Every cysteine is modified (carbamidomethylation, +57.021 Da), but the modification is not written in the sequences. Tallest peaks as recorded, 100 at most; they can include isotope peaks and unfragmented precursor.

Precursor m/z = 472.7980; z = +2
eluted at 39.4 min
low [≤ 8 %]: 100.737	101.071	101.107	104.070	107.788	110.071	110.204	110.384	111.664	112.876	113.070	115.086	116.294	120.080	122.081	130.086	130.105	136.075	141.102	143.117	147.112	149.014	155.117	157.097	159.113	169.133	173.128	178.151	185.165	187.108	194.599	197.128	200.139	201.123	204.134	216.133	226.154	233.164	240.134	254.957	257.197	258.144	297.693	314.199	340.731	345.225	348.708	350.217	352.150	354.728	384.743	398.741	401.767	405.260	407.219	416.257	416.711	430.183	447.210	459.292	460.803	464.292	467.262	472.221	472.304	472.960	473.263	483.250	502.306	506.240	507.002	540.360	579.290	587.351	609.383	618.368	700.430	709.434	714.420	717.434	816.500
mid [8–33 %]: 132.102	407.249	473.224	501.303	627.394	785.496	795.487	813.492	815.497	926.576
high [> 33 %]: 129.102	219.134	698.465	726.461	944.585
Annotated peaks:
* 132.10 = y1
* 219.13 = y2
* 540.36 = b5
* 627.39 = b6
* 314.20 = b6++
* 726.46 = b7
* 813.49 = b8
* 407.25 = b8++
* 201.12 = y2-H2O
* 609.38 = b6-H2O
* 709.43 = b7-NH3
* 354.73 = b7-H2O++
* 795.49 = b8-H2O
* 398.74 = b8-NH3++
* 101.11 = a1
* 698.47 = a7
* 785.50 = a8
* 944.59 = p
Peptide: KVRGVSVSL
Probability correct: 0.99
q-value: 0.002 | Species: Homo sapiens

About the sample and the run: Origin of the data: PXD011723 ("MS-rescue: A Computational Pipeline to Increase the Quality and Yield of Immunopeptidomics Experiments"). Origin (species): Homo sapiens. Digestion protocol: none (no protease). Acquisition was done on Orbitrap Fusion Lumos.